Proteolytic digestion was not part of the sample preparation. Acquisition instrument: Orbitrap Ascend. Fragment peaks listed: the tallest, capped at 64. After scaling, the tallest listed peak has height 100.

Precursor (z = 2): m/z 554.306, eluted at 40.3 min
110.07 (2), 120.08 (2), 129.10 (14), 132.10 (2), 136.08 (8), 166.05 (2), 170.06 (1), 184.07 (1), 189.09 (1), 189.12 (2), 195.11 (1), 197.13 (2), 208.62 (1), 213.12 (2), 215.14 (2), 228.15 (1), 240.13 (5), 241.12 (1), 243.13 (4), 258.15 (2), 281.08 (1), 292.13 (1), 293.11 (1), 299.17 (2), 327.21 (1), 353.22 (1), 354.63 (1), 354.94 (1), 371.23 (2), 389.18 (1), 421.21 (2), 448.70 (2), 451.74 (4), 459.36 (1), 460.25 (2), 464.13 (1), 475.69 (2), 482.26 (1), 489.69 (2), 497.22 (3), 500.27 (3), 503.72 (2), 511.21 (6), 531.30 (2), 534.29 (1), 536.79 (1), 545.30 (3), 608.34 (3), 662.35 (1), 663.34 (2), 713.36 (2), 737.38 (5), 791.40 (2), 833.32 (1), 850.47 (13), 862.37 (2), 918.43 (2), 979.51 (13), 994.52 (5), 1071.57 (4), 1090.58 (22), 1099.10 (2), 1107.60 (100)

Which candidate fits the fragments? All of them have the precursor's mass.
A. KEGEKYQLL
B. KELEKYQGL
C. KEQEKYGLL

It is B, KELEKYQGL. Number of matched b and y ions: 4 for A, 10 for B and 4 for C.

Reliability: 0.99
Ion assignments:
- 132.10: y(1)
- 189.12: y(2)
- 608.34: y(5)
- 737.38: y(6)
- 850.47: y(7)
- 979.51: y(8)
- 258.15: b(2)
- 371.23: b(3)
- 500.27: b(4)
- 460.25: b(7)²⁺
- 299.17: y(3)-H2O
- 240.13: b(2)-H2O
- 241.12: b(2)-NH3
- 353.22: b(3)-H2O
- 482.26: b(4)-H2O
- 451.74: b(7)-NH3²⁺
- 545.30: precursor-H2O²⁺
- 1107.60: precursor
- 421.21: internal-EKY
- 534.29: internal-LEKY
- 136.08: Y immonium